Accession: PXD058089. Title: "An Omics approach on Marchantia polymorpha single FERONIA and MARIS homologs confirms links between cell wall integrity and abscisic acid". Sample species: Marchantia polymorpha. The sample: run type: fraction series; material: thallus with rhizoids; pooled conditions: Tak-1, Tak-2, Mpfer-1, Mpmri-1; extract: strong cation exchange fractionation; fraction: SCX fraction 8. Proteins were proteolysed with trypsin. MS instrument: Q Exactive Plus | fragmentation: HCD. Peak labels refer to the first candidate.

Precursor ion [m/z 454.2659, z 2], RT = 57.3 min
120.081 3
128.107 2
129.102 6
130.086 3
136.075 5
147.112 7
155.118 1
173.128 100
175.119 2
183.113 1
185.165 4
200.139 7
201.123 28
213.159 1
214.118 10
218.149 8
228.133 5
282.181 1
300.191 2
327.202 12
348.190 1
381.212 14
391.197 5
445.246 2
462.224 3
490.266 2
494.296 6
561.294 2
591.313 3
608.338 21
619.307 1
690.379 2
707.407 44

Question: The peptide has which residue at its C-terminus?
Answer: The residue is lysine (K).

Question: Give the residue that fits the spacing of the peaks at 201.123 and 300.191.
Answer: The separation is 99.068, consistent with valine (V) at residue mass 99.068.

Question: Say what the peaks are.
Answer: 147.112 [y1], 218.149 [y2], 381.212 [y3], 494.296 [y4], 608.338 [y5], 707.407 [y6], 201.123 [b2], 300.191 [b3], 690.379 [b6], 129.102 [y1-H2O], 130.086 [y1-NH3], 200.139 [y2-H2O], 591.313 [y5-NH3], 183.113 [b2-H2O], 282.181 [b3-H2O], 173.128 [a2], 185.165 [int LV-CO], 213.159 [int LV], 214.118 [int VN], 228.133 [int NL], 327.202 [int LVN], 348.190 [int LYA], 391.197 [int NLY], 490.266 [int VNLY], 136.075 [Y immonium]

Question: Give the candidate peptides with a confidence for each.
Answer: SLVNLYAK (confidence 99%)

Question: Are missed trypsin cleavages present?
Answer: Missed cleavages: none.

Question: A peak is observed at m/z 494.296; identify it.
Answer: Ion y4 is the peak at m/z 494.296: the last 4 residues (LYAK), charge 1+.

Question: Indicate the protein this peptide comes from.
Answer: Smr domain-containing protein (Mp_1g08510, A0AAF6AMY9), residues 486 to 493 (shared; other genes: 1).

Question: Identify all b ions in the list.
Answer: b2, b3 and b6.